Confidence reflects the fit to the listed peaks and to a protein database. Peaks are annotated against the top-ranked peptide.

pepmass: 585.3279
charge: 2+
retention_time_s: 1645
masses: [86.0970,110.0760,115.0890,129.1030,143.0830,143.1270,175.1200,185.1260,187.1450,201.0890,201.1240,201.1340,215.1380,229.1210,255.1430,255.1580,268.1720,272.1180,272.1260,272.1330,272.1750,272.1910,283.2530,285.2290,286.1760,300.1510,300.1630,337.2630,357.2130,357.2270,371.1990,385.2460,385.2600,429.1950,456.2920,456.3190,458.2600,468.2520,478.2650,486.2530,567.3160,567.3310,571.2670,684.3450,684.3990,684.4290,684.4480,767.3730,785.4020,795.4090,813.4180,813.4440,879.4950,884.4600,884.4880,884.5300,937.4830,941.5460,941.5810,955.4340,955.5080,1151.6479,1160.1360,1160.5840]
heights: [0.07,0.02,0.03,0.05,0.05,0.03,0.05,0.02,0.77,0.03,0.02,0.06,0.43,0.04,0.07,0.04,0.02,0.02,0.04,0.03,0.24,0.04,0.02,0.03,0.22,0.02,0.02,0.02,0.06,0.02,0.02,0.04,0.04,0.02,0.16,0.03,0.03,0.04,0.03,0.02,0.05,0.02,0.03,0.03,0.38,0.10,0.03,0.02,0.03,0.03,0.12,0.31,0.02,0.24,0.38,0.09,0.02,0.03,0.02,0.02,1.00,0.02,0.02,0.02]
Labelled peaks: 175.1200 = y1, 272.1750 = y2, 385.2600 = y3, 456.2920 = y4, 684.3990 = y6, 813.4440 = y7, 884.4880 = y8, 955.5080 = y9, 478.2650 = y9²⁺, 215.1380 = b2, 286.1760 = b3, 357.2130 = b4, 486.2530 = b5, 785.4020 = b8, 255.1430 = y2-NH3, 567.3310 = y5-H2O, 468.2520 = b5-H2O, 567.3160 = b6-H2O, 187.1450 = a2, 458.2600 = a5, 143.0830 = internal AA, 272.1260 = internal AAE, 429.1950 = internal AEVE, 86.0970 = imm L/I
Peptide: TLAAEVEAIPR
P(correct): 0.99
Other candidates: none
PTMs: none | Chemical formula: C51H88N14O17 | Calculated monoisotopic mass: 1168.6452 Da | Mass error: -3.4 ppm | Explained intensity: 75% | Bond coverage: 8 of 10 | Observed mass: 1168.641 Da | Order not shown by the fragments: T1-L2, V6-E7

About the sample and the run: Origin (species): Streptomyces globisporus. Conditions of this sample: material: mycelium; setting: rhizosphere isolate of wild medicinal plants; medium: ISP-4 broth; time: 3 days growth; extract: intracellular proteins, tryptic digest. Proteins were subjected to digestion with trypsin. The instrument was TripleTOF 5600.